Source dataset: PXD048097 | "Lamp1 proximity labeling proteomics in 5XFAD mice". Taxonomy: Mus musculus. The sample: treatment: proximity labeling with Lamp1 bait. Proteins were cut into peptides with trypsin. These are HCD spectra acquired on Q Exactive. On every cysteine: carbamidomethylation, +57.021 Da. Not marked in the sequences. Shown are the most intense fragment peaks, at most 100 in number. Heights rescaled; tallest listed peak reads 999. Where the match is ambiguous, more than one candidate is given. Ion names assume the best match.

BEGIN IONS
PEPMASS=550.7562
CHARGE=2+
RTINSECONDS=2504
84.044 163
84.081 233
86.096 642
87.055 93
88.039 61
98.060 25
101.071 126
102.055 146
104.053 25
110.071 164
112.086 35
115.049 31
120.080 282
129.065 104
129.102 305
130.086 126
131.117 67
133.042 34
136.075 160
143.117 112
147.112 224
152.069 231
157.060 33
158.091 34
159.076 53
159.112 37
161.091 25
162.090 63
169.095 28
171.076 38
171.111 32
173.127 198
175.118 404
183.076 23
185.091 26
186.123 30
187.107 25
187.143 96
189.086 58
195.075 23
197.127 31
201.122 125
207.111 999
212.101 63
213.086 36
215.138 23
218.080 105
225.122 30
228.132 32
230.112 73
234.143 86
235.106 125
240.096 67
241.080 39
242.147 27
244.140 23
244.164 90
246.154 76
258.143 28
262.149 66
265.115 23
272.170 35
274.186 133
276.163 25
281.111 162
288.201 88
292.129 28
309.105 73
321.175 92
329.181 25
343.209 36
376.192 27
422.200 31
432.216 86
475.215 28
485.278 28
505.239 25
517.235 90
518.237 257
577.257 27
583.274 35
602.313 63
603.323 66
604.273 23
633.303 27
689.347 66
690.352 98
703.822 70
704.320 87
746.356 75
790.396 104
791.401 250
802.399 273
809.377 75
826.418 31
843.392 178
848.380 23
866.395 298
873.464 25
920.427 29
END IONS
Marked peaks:
| m/z | ion |
|---|---|
| 207.11 | a2 |
| 86.10 | imm(L/I) |
| 129.10 | y1-H2O |
| 866.40 | y9 |
| 120.08 | imm(F) |
| 802.40 | y9-CH4SO |
| 84.08 | imm(K-NH3) |
| 147.11 | y1 |
| 130.09 | y1-NH3 |
| 235.11 | b2 |
| 87.06 | imm(N) |
| 321.18 | y3 |
| 234.14 | y2 |
| 809.38 | y8 |
| 292.13 | b3 |
| 104.05 | imm(M) |
| 848.38 | y9-H2O |
Peptide call: SFGGGM(+15.99)NLSSK (high, 99%)
Modified residues: oxidation on M6
Formula: C45H73N13O17S
Explained intensity: 39%
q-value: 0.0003
From protein: Mitochondrial-processing peptidase subunit beta (Pmpcb, Q9CXT8)
Protein positions: 326-336
Taxon: Mus musculus
Order not fixed by the main ion series: S1-F2, G4-L8